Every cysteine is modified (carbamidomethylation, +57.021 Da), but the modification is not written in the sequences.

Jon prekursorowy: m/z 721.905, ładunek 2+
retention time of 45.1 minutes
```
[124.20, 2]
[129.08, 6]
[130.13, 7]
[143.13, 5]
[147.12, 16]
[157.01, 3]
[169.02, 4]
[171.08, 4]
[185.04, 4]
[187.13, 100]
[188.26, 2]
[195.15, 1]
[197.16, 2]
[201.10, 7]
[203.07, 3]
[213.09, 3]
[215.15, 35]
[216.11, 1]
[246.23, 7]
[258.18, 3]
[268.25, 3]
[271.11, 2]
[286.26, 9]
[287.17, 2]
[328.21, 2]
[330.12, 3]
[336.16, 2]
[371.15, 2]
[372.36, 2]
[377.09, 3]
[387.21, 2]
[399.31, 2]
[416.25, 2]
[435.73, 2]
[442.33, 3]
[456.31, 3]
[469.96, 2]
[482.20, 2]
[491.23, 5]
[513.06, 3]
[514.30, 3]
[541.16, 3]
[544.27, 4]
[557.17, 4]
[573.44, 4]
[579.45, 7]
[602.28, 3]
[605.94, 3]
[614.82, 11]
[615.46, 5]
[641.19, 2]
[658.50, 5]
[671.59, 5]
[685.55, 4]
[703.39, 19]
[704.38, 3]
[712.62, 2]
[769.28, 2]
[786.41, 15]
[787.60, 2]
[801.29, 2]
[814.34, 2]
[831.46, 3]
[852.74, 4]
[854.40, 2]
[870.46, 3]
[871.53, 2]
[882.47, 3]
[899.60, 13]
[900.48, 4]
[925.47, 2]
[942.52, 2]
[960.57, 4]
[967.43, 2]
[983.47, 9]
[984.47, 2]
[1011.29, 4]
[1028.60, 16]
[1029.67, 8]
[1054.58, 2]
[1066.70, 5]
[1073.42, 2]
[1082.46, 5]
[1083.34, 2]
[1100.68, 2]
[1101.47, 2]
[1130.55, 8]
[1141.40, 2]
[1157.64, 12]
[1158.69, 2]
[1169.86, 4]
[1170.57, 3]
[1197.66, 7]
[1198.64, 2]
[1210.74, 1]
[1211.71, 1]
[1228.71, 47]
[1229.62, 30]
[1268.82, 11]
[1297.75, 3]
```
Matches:
- TIAEEIGRPVMVK	0.99
Mods: none; Molecular formula: C63H111N17O19S; Calculated monoisotopic mass: 1441.7963 Da; Explained intensity: 64%; Cleavages seen: 9 of 12; Protein match: Succinate--CoA ligase [ADP-forming] subunit beta (sucC, A0R3M4); Location: 33-45; Species: Mycolicibacterium smegmatis; Order not fixed by the main ion series: T1-I2, G7-R8, P9-V10
Ion assignments:
| m/z | ion |
|---|---|
| 129.08 | y1-H2O |
| 130.13 | y1-NH3 |
| 147.12 | y1 |
| 187.13 | a2 |
| 197.16 | b2-H2O |
| 215.15 | b2 |
| 246.23 | y2 |
| 258.18 | a3 |
| 268.25 | b3-H2O |
| 286.26 | b3 |
| 544.27 | b5 |
| 573.44 | y5 |
| 579.45 | y10++ |
| 614.82 | y11++ |
| 786.41 | y7 |
| 787.60 | y7 iso1 |
| 870.46 | b8 |
| 871.53 | b8 iso1 |
| 882.47 | y8-NH3 |
| 899.60 | y8 |
| 900.48 | y8 iso1 |
| 1028.60 | y9 |
| 1029.67 | y9 iso1 |
| 1066.70 | b10 |
| 1157.64 | y10 |
| 1158.69 | y10 iso1 |
| 1197.66 | b11 |
| 1198.64 | b11 iso1 |
| 1228.71 | y11 |
| 1229.62 | y11 iso1 |
| 1268.82 | a12 |

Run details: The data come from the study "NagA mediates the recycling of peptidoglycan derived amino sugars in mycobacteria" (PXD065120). The sample material stems from Mycolicibacterium smegmatis. The sample: material: whole cells; medium: Middlebrook 7H9; time: mid-exponential phase (OD600 0.8); genotype: wild type. The sample was digested using trypsin. Source instrument: Orbitrap Fusion. Fragments were measured at unit resolution, so match them within 0.5 m/z.